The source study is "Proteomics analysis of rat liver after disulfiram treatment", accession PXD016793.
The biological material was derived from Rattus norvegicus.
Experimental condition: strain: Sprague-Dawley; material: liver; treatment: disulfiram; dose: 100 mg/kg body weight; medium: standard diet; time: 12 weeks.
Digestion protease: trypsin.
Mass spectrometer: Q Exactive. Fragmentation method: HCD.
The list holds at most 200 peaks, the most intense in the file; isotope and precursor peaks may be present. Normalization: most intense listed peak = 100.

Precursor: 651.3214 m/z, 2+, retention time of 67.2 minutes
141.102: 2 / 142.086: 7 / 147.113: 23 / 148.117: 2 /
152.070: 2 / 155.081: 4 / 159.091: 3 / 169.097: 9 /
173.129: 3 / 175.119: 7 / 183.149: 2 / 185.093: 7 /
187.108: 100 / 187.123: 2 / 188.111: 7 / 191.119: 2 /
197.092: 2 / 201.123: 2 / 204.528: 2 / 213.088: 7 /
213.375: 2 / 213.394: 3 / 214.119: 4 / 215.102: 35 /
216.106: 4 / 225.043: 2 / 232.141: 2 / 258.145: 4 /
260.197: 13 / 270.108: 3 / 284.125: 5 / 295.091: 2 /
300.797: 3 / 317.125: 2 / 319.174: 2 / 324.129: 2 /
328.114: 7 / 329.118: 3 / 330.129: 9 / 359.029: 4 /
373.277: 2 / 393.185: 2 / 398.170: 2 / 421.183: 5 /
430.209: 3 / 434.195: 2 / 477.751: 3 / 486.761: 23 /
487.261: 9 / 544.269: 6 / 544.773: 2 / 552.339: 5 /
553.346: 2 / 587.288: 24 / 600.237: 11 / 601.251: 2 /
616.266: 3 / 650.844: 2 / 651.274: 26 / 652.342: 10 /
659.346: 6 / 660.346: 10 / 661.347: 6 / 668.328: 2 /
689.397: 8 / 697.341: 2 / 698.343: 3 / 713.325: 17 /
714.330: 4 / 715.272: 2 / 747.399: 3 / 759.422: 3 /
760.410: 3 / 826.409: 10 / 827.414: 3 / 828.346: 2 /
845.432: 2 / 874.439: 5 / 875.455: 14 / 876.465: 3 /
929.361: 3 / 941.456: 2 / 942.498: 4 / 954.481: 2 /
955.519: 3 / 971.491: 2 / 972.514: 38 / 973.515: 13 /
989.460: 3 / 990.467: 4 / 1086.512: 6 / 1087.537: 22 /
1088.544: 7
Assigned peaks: 147.113 [y1]; 260.197 [y2]; 373.277 [y3]; 689.397 [y5]; 875.455 [y7]; 972.514 [y8]; 486.761 [y8²⁺]; 1087.537 [y9]; 544.269 [y9²⁺]; 215.102 [b2]; 330.129 [b3]; 929.361 [b8]; 477.751 [y8-H2O²⁺]; 197.092 [b2-H2O]; 187.108 [a2]; 155.081 [int(PG)]; 185.093 [int(DP-CO)]; 213.088 [int(DP)]; 270.108 [int(DPG)]; 284.125 [int(PGE)]; 317.125 [int(H[Oxidation]Y)]; 430.209 [int(H[Oxidation]YI)]; 600.237 [int(PGEH[Oxidation]Y)]; 713.325 [int(PGEH[Oxidation]YI)]; 148.117 [y1+i]; 188.111 [a2+i]; 216.106 [b2+i]; 487.261 [y8²⁺+i]; 544.773 [y9²⁺+i]; 714.330 [int(PGEH[Oxidation]YI)+i]; 876.465 [y7+i]; 973.515 [y8+i]; 1088.544 [y9+i]
Proposed peptide: DVDPGEH[Oxidation]YIIK (low)
Neutral mass: 1300.628 Da